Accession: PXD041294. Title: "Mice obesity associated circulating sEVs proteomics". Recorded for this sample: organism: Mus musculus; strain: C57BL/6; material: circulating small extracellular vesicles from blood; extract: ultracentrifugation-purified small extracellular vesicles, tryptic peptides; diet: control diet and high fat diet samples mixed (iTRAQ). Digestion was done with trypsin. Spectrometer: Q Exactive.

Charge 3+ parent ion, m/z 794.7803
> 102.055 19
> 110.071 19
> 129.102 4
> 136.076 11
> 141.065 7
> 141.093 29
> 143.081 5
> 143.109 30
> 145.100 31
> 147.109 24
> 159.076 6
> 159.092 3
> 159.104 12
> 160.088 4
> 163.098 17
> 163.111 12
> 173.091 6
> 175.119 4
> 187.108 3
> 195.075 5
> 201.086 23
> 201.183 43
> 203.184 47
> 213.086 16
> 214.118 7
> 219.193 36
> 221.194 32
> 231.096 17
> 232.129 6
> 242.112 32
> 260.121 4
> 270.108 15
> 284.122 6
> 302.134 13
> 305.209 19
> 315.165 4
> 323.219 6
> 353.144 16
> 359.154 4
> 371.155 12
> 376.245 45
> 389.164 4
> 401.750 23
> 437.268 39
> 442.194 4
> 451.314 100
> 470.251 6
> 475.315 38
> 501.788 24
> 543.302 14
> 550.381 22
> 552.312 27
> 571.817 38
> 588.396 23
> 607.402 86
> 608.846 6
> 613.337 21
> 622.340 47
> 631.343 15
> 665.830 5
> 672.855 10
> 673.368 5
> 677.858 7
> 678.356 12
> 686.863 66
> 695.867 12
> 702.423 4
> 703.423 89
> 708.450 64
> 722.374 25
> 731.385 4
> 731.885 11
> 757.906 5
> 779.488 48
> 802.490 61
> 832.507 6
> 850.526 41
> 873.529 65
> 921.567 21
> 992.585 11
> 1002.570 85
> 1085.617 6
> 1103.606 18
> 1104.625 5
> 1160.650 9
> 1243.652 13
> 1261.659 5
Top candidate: (+304.21)-AVLDVAETGTEAAAATGVK(+304.21), very strong, 99%
Calculated mass: 2381.3263 Da | Precursor mass error: -3.0 ppm | Intensity explained: 57% | Bond coverage: 17 of 18 | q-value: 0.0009
Assigned peaks: immonium E 102.055, int TG-H2O 141.065, int AA 143.081, int TG 159.076, int AT 173.091, int AE 201.086, int ET-H2O 213.086, int AAA 214.118, int ET 231.096, int TGT-H2O 242.112, int TGT 260.121, int AET-H2O 284.122, int AET 302.134, whole tag 305.209, int AAAT 315.165, int AETG 359.154, b1 376.245, int ETGT 389.164, y1 451.314, b2 475.315, y2 550.381, y9-H2O(2+) 552.312, b3 588.396, y3 607.402, y11-H2O(2+) 631.343, b4 703.423, y4 708.450, y5 779.488, b5 802.490, y6-H2O 832.507, y6 850.526, b6 873.529, y7 921.567, y8 992.585, b7 1002.570, b8-H2O 1085.617, b8 1103.606, y9-NH3 1104.625, b9 1160.650